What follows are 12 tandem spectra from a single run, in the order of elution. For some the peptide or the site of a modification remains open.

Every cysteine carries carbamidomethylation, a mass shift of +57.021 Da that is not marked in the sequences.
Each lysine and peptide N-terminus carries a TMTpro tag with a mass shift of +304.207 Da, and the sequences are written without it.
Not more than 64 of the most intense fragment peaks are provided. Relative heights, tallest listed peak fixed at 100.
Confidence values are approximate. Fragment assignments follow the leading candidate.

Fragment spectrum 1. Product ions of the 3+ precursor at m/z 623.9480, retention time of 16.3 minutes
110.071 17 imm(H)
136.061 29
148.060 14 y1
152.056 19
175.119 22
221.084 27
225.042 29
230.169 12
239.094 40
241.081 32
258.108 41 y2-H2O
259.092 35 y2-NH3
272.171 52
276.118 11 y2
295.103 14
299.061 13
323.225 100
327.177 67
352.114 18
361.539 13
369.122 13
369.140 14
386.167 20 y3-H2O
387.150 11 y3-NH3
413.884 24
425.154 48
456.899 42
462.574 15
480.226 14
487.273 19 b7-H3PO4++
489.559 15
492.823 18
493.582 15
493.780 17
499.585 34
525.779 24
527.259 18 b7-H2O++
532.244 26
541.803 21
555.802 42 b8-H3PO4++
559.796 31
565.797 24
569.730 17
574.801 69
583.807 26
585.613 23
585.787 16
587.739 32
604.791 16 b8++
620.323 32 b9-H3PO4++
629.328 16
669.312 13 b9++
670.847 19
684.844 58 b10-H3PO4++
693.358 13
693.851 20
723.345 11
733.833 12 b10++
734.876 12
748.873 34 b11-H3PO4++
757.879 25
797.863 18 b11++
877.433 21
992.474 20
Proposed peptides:
1) SRTPSAS(+79.97)HEEQQE (low)
2) SRTPS(+79.97)ASHEEQQE (very low)
3) SRT(+79.97)PSASHEEQQE (very low)
4) S(+79.97)RTPSASHEEQQE (very low)
The peaks do not settle the modification site.
Species: Mus musculus
Measured neutral mass: 1868.822 Da

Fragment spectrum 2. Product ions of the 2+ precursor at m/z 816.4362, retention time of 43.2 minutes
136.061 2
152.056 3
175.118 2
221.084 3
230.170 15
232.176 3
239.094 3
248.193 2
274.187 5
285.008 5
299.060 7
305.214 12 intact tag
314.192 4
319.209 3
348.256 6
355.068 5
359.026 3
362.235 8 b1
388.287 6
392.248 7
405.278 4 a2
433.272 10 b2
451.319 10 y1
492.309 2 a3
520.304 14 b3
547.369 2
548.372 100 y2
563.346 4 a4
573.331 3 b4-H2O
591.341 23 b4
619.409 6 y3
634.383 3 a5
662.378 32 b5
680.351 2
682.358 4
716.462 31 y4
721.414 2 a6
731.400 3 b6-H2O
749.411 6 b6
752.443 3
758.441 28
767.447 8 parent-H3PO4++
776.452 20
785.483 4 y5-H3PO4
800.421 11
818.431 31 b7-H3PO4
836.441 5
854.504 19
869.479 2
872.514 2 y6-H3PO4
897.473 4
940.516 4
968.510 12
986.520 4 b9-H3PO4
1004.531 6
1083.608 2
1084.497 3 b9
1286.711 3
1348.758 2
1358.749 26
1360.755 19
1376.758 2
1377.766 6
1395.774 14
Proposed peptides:
1) GASAASS(+79.97)PAPK (very high)
PTMs: phosphorylation on S7
Elemental formula: C55[13C]14H117N14[15N]4O24P
Species: Mus musculus
Measured neutral mass: 1630.858 Da
Stretches of unproven order: none

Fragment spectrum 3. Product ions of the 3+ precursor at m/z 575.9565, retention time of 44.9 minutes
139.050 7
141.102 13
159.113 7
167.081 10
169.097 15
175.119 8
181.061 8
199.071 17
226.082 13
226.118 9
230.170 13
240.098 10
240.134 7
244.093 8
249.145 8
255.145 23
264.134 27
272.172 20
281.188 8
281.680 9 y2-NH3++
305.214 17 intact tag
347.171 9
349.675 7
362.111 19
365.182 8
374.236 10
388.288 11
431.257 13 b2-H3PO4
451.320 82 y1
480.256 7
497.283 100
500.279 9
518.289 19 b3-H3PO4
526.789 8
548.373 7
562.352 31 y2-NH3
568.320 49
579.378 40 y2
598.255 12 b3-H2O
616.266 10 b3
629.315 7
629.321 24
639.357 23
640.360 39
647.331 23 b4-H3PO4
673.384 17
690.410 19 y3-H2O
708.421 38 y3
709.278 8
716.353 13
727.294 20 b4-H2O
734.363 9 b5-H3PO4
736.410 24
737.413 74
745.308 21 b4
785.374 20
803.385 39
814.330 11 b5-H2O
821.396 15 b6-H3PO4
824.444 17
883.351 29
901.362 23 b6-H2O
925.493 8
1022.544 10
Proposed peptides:
1) S(+79.97)GSESSVEQK (very high)
PTMs: phosphorylation on S1
Elemental formula: C56[13C]14H119N14[15N]4O29P
Species: Mus musculus
Measured neutral mass: 1724.848 Da
Stretches of unproven order: S1-S3, S5-V7

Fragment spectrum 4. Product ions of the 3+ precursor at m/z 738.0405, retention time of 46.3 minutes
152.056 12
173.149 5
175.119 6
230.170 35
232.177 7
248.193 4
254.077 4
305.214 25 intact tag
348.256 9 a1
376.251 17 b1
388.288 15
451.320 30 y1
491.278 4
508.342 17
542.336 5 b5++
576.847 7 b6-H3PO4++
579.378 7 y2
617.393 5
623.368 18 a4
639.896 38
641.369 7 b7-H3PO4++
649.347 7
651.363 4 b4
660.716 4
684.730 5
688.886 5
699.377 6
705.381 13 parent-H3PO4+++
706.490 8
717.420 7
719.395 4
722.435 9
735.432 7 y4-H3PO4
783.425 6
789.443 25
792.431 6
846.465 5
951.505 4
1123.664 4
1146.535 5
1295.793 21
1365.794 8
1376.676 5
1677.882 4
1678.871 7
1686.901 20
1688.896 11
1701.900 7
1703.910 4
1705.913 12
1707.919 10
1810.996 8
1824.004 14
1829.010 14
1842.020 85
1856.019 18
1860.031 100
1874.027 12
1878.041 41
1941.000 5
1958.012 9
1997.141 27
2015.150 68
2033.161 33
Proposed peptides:
1) ASTSKS(+79.97)ES(+79.97)SQK (low)
2) ASTSKS(+79.97)ESS(+79.97)QK (very low)
The peaks do not settle the modification site.
Measured neutral mass: 2211.100 Da

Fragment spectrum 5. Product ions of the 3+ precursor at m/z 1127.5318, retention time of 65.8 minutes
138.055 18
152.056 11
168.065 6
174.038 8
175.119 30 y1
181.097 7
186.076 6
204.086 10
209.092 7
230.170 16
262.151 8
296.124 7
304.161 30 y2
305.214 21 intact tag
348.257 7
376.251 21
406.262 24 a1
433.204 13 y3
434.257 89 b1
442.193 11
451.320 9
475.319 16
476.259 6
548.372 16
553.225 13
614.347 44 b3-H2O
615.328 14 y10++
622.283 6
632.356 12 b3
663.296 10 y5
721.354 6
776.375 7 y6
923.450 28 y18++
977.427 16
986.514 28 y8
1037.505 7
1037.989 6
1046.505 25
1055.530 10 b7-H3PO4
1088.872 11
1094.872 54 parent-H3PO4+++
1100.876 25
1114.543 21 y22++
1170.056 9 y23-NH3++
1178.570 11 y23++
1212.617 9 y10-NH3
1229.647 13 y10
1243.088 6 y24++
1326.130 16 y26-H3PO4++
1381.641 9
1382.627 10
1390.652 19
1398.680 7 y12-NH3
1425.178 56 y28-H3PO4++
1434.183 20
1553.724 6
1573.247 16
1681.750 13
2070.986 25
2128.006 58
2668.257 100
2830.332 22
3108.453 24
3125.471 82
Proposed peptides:
1) EPTPS(+79.97)EQVGPEGSGSAAGESRPILTEEER (high)
PTMs: phosphorylation on S5
Elemental formula: C131[13C]7H224N37[15N]2O57P
Species: Mus musculus
Measured neutral mass: 3379.574 Da
Stretches of unproven order: P2-T3, P4-S5, V8-E11, G12-E19, S20-R21, P22-I23, T25-E26

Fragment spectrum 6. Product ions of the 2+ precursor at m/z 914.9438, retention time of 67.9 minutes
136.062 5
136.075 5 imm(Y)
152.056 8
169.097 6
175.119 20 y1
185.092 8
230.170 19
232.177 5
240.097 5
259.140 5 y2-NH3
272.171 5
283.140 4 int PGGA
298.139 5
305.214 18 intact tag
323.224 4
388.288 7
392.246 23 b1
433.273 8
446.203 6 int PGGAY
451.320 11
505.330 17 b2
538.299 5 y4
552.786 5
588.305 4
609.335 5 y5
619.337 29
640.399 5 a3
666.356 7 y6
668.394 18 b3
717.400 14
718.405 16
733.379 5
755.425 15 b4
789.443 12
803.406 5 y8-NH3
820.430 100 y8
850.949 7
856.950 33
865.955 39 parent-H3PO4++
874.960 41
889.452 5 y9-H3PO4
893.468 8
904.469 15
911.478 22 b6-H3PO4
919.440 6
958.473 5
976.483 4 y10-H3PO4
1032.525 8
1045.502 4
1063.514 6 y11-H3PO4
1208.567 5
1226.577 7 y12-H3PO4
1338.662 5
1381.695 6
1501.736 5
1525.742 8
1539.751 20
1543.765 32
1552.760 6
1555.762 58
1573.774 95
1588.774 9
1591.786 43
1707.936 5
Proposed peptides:
1) SLYSSS(+79.97)PGGAYVTR (high)
2) SLYSS(+79.97)SPGGAYVTR (very low)
The peaks do not settle the modification site.
PTMs: phosphorylation on S6
Elemental formula: C71[13C]7H123N18[15N]2O28P
Species: Mus musculus
Measured neutral mass: 1827.873 Da
Stretches of unproven order: S5-S6, P7-G8, Y11-T13

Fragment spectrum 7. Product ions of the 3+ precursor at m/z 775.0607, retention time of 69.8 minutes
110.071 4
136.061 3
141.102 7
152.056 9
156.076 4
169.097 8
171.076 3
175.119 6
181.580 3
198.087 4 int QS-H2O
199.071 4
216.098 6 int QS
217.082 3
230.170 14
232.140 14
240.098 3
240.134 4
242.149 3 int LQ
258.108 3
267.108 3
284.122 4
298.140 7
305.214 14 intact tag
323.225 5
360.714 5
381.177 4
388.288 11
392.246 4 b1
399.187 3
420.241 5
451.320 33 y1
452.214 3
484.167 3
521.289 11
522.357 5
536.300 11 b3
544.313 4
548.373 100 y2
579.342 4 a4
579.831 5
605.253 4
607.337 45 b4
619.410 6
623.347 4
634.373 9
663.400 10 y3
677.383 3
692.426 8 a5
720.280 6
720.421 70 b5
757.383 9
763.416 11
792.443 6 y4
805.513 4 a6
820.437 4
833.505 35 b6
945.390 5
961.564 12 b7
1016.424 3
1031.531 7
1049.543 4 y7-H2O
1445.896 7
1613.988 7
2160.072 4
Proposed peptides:
1) SGSALLQS(+79.97)QSSTEDPK (low)
2) SGSALLQSQS(+79.97)STEDPK (very low)
3) SGSALLQSQSS(+79.97)TEDPK (very low)
4) SGSALLQSQSST(+79.97)EDPK (very low)
The peaks do not settle the modification site.
Species: Mus musculus
Measured neutral mass: 2322.160 Da

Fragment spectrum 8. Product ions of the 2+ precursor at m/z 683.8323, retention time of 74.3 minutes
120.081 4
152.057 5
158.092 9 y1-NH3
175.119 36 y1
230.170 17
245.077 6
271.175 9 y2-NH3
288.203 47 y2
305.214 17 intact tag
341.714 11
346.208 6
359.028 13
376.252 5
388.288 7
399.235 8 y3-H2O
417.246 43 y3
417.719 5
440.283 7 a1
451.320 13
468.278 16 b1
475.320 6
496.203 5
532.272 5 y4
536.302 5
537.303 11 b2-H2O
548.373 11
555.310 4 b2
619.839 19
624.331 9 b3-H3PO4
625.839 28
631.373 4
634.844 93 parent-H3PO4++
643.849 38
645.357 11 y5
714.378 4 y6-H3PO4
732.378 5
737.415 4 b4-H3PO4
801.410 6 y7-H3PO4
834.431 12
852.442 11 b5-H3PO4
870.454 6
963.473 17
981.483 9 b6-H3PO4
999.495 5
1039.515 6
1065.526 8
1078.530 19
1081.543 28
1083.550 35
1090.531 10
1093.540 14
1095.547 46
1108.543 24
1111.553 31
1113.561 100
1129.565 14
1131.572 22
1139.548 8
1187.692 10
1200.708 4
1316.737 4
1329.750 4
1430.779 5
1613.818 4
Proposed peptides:
1) YSS(+79.97)LDELR (moderate)
2) YS(+79.97)SLDELR (very low)
The peaks do not settle the modification site.
Species: Mus musculus
Measured neutral mass: 1365.650 Da

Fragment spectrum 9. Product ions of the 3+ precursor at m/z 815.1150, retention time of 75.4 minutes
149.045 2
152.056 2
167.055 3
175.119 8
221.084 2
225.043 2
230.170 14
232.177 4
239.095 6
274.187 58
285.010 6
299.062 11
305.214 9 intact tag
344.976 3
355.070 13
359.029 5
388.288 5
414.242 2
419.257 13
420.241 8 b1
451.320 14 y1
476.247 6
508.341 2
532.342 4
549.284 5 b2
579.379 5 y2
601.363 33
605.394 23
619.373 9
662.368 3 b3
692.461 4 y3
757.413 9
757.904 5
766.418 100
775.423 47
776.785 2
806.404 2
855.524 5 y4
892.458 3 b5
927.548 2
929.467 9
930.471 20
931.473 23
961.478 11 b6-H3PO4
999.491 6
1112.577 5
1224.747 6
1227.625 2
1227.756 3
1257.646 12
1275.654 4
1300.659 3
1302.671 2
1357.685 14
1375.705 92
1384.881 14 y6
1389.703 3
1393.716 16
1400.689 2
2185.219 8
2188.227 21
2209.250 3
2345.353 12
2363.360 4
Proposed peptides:
1) DELTES(+79.97)PKYIQK (high)
PTMs: phosphorylation on S6
Elemental formula: C88[13C]21H179N18[15N]6O35P
Species: Mus musculus
Measured neutral mass: 2442.323 Da
Stretches of unproven order: T4-E5, P7-K8

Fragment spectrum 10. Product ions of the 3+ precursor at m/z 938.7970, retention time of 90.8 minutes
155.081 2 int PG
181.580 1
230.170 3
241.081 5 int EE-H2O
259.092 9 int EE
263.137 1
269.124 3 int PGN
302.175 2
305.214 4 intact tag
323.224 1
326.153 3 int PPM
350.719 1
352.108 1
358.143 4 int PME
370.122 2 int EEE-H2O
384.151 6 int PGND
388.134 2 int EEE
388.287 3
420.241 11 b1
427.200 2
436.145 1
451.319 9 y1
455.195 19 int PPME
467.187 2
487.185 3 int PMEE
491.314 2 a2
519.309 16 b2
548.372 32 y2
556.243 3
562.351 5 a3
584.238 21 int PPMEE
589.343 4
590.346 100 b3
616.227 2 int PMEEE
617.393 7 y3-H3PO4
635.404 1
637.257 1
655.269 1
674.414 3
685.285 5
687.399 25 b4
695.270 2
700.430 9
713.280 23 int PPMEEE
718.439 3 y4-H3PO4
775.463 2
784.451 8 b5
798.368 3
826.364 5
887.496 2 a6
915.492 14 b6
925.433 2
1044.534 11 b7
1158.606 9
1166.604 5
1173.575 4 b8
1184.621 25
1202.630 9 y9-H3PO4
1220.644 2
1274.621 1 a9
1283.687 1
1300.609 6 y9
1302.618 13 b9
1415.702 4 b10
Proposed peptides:
1) DVAPPMEEEIVPGNDTTS(+79.97)PK (low)
2) DVAPPMEEEIVPGNDTT(+79.97)SPK (very low)
3) DVAPPMEEEIVPGNDT(+79.97)TSPK (very low)
The peaks do not settle the modification site.
Species: Mus musculus
Measured neutral mass: 2813.369 Da

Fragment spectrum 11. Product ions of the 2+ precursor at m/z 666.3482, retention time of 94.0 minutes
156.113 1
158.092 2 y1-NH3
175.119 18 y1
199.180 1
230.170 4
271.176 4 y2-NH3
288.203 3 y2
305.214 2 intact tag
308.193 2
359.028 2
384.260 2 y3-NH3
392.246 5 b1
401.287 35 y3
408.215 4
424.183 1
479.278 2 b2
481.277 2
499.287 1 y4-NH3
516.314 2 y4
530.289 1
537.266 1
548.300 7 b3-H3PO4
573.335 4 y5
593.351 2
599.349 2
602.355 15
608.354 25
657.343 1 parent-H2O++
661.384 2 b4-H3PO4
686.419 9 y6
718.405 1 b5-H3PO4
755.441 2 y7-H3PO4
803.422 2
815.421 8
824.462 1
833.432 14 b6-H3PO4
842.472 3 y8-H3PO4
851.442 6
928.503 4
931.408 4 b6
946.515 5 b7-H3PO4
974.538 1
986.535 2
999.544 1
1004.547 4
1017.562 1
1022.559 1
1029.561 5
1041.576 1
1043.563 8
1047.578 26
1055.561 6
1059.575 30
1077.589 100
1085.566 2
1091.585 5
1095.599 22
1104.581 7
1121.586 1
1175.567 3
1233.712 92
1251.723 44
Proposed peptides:
1) SSS(+79.97)LGDLLR (very high)
PTMs: phosphorylation on S3
Elemental formula: C47[13C]7H96N13[15N]2O21P
Species: Mus musculus
Measured neutral mass: 1330.682 Da
Stretches of unproven order: none

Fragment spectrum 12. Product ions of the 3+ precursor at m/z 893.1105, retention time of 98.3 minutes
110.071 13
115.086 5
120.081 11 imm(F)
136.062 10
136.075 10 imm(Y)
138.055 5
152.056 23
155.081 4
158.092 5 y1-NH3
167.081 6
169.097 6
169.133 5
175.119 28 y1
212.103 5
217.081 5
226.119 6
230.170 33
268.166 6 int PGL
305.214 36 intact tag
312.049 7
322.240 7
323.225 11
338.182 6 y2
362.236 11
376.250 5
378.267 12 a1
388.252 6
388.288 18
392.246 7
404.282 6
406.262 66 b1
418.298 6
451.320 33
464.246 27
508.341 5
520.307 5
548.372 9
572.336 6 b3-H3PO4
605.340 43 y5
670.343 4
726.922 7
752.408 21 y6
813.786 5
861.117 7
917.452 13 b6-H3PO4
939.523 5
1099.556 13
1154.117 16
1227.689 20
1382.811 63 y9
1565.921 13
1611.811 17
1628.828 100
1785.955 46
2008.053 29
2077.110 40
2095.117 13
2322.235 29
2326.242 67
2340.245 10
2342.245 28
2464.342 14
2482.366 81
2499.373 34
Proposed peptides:
1) TPS(+79.97)SEEIS(+79.97)PTKFPGLYR (moderate)
2) TPSS(+79.97)EEIS(+79.97)PTKFPGLYR (very low)
The peaks do not settle the modification site.
Species: Mus musculus
Measured neutral mass: 2676.310 Da

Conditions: organism=Mus musculus. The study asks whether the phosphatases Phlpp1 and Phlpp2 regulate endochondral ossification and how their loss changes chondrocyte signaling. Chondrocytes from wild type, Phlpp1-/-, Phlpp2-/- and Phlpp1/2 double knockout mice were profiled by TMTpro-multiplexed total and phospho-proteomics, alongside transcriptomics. Experimental condition: material: chondrocytes; extract: phosphopeptide enriched (Fe-NTA); fraction: 09. The enzyme used for digestion was trypsin. The data come from Orbitrap Fusion Lumos.